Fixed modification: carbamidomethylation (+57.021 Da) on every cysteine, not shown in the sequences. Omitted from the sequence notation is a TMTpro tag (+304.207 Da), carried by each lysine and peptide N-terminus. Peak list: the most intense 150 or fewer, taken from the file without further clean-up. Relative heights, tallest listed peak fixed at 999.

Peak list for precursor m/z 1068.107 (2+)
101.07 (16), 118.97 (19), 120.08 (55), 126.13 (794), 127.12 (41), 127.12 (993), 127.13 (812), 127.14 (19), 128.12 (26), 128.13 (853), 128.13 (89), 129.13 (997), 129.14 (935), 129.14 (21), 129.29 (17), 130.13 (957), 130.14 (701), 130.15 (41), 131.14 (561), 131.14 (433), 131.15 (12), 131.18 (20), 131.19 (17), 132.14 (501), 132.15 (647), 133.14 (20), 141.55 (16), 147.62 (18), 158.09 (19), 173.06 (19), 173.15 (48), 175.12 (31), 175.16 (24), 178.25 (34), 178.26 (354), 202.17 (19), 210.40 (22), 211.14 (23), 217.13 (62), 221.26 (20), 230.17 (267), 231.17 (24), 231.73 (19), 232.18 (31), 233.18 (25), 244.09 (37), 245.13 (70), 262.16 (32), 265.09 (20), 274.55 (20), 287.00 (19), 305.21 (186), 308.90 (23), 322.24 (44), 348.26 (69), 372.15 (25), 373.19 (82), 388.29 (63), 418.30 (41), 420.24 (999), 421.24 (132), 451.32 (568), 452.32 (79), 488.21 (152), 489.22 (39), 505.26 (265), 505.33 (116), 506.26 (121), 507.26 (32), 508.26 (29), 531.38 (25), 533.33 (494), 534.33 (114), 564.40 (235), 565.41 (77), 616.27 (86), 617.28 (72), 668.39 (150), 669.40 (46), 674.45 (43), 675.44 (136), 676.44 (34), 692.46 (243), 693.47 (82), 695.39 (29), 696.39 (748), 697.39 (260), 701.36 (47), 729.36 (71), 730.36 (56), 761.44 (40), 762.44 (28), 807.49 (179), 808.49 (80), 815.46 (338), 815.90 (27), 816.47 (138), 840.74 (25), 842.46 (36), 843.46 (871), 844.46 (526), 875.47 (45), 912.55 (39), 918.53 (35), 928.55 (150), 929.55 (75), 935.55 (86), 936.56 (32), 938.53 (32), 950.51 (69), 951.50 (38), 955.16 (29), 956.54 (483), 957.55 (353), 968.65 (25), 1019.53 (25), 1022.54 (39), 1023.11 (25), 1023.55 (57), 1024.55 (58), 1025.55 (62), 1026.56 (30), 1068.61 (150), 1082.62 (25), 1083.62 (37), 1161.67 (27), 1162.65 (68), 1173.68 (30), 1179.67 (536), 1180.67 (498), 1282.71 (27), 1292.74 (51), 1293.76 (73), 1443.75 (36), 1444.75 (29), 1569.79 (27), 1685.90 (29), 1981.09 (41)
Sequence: DIYFLPFQDQLK (confidence 0.99)
PTMs: only the fixed ones
Calculated monoisotopic mass: 2134.1960 Da
Share of listed intensity explained: 86%
Cleavages seen: 11 of 11
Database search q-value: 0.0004
Protein match: von Willebrand factor A domain-containing protein 8 (Vwa8, Q8CC88)
Organism: Mus musculus
Order taken from the database: none
Explained peaks: y1 451.32, y2 564.40, y3 692.46, y4 807.49, y5 935.55, y6 1082.62, y7 1179.67, b1 420.24, b2 533.33, b3 696.39, b4 843.46, b5 956.54, b9 1443.75, y3-H2O 674.45, y3-NH3 675.44, y5-NH3 918.53, y7-NH3 1162.65, b5-H2O 938.53, a2 505.33, a3 668.39, a4 815.46, a5 928.55, int LP 211.14, int PF-CO 217.13, int QD 244.09, int PF 245.13, int QDQ 372.15, int PFQ 373.19, int PFQD 488.21, int PFQDQ 616.27, int PFQDQL 729.36, immonium Q 101.07, immonium F 120.08, cleaved tag 305.21, tag reporter 126.13, tag reporter 127.12, tag reporter 127.12, tag reporter 127.13, tag reporter 127.14, tag reporter 128.12, tag reporter 128.13, tag reporter 128.13, tag reporter 129.13, tag reporter 129.14, tag reporter 129.14, tag reporter 130.13, tag reporter 130.14, tag reporter 130.15, tag reporter 131.14, tag reporter 131.14, tag reporter 131.15, tag reporter 132.14, tag reporter 132.15, tag reporter 133.14, b1 isotope 421.24, y1 isotope 452.32, int PFQD isotope 489.22, b2 isotope 534.33, y2 isotope 565.41, int PFQDQ isotope 617.28, a3 isotope 669.40, y3-NH3 isotope 676.44, y3 isotope 693.47, b3 isotope 697.39, int PFQDQL isotope 730.36, y4 isotope 808.49, a4 isotope 816.47, b4 isotope 844.46, a5 isotope 929.55, y5 isotope 936.56, b5 isotope 957.55, y7 isotope 1180.67, b9 isotope 1444.75

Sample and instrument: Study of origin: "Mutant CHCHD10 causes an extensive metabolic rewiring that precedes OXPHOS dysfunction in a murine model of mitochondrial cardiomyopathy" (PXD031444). The sample was taken from Mus musculus. The study asks how mutant CHCHD10 drives metabolic rewiring and the mitochondrial integrated stress response in the heart before bioenergetic failure. Heart tissue from CHCHD10 knock-in mutant mice and wild-type controls was profiled by proteomics. Digestion enzyme: trypsin. Run on Orbitrap Fusion Lumos, fragmented with HCD.